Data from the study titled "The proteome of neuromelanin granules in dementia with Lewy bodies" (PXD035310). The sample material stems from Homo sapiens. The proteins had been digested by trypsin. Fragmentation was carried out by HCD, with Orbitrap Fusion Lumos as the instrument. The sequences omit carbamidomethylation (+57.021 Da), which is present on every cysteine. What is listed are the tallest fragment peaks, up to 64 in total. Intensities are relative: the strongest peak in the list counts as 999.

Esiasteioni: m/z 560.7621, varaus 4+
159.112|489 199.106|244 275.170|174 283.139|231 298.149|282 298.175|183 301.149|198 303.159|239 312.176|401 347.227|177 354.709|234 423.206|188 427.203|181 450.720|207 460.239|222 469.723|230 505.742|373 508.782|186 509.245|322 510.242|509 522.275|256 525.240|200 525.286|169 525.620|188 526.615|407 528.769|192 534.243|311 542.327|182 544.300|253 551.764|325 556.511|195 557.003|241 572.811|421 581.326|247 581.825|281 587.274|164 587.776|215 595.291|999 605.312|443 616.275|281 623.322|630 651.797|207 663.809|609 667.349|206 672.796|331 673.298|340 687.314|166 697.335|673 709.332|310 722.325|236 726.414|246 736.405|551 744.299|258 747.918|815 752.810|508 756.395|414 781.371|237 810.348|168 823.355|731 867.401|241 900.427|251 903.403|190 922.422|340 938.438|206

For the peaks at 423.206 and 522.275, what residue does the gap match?
The interval measures 99.069 and matches valine (V), residue mass 99.068.

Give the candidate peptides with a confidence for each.
RHEVTICNYEASANPADHR - confident, 99%

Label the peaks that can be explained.
595.291 y5, 623.322 b5, 736.405 b6, 752.810 y13++, 605.312 b5-H2O, 312.176 y2, 505.742 b8++, 673.298 y12++ isotope, 672.796 y12++, 534.243 y10++, 709.332 y6, 298.149 y5++, 744.299 y13-NH3++, 522.275 b4, 867.401 y8, 303.159 b5-H2O++, 283.139 int ANP, 469.723 y9++, 587.776 b9++ isotope, 651.797 b10++, 938.438 y9, 525.240 y10-H2O++, 423.206 b3, 427.203 y3, 687.314 b11++, 587.274 b9++

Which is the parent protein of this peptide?
PITH domain-containing protein 1 (PITHD1, Q9GZP4), residues 181 to 199.

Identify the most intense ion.
At m/z 595.291 the ion is y5, which denotes the last 5 residues (PADHR), charge 1+.

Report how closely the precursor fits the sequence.
Expected m/z 560.7620; deviation +0.2 ppm.

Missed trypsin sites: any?
1, located after R1.